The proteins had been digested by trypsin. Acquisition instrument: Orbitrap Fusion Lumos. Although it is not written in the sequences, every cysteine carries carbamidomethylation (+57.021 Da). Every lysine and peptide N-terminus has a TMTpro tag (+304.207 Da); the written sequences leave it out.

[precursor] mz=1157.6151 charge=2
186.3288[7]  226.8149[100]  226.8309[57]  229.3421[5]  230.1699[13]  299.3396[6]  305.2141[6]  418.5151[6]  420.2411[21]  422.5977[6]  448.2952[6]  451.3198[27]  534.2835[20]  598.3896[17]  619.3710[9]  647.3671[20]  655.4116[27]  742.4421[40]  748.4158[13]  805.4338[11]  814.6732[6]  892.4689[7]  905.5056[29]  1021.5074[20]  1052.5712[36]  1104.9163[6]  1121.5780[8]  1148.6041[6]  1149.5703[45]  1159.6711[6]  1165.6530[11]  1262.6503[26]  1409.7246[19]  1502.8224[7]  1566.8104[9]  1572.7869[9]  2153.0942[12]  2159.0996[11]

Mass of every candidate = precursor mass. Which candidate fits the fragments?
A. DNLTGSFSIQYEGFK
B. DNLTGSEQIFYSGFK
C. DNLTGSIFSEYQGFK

Choice B, DNLTGSEQIFYSGFK.

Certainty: 0.99
Annotated peaks:
ion	m/z
tag ion	305.2141
b1	420.2411
y1	451.3198
b2	534.2835
y2	598.3896
a3	619.3710
b3	647.3671
y3	655.4116
y4	742.4421
b4	748.4158
b5	805.4338
b6	892.4689
y5	905.5056
b7	1021.5074
y6	1052.5712
a8	1121.5780
precursor-H2O^2	1148.6041
b8	1149.5703
y7	1165.6530
b9	1262.6503
b10	1409.7246
y11	1566.8104
b11	1572.7869